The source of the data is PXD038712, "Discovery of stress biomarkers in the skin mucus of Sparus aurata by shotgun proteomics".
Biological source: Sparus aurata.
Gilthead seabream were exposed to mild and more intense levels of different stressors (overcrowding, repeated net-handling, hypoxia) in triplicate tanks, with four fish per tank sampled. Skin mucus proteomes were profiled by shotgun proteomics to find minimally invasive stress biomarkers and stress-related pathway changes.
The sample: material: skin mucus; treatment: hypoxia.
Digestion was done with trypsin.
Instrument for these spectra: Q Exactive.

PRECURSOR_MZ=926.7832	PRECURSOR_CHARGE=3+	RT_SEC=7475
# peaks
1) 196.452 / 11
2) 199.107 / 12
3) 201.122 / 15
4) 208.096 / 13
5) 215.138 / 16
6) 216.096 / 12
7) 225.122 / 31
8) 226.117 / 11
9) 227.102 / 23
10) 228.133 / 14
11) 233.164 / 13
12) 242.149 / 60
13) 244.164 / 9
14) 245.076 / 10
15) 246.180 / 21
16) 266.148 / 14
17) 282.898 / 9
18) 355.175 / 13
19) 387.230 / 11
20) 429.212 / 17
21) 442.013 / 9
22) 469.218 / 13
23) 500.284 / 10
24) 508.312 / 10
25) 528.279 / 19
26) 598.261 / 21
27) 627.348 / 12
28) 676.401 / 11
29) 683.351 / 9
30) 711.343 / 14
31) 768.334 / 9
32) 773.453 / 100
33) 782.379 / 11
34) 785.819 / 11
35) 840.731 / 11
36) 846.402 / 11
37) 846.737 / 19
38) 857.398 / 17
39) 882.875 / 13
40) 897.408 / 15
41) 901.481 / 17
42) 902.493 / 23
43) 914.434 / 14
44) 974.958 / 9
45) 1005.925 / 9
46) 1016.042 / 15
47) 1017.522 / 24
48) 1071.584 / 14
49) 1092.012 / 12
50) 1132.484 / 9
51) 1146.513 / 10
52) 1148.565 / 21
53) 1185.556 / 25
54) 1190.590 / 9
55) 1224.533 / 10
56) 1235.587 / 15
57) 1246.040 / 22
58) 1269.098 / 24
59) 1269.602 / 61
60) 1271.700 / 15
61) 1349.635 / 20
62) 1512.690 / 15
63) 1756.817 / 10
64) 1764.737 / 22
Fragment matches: 246.18 (y2 +VK) | 508.31 (y4 +YV) | 676.40 (y6 +PA) | 773.45 (y7 +P) | 387.23 (y7^2) | 902.49 (y8 +E) | 1017.52 (y9 +D) | 1148.57 (y10 +M) | 1235.59 (y11 +S) | 1349.64 (y12 +N) | 1512.69 (y13 +Y) | 1092.01 (y19^2) | 1269.10 (y22^2 +PAW) | 846.40 (y22^3) | 242.15 (b2 +LQ) | 225.12 (b2-NH3) | 266.15 (internal PPA) | 355.18 (internal PAW) | 429.21 (internal PPAY) | 469.22 (internal PAWN) | 528.28 (internal PPAYV) | 598.26 (internal PAWNE) | 627.35 (internal PPAYVV) | 711.34 (internal PAWNEL) | 846.74 (y22^3 M+1) | 1269.60 (y22^2 M+1)
Potential peptides:
  LQPAWNELADKYNSMDEPPAYVVK - 0.99
PTMs: none
Calculated monoisotopic mass: 2777.3371 Da
Precursor mass error: -3.3 ppm
Bond coverage: 12 of 23
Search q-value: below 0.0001
From protein: protein disulfide-isomerase (TXNDC5, A0A671VRA8)
Protein's organism: Sparus aurata
Order taken from the database: L1-Q2, P3-W5, N6-K11, P19-A20, Y21-V22, V23-K24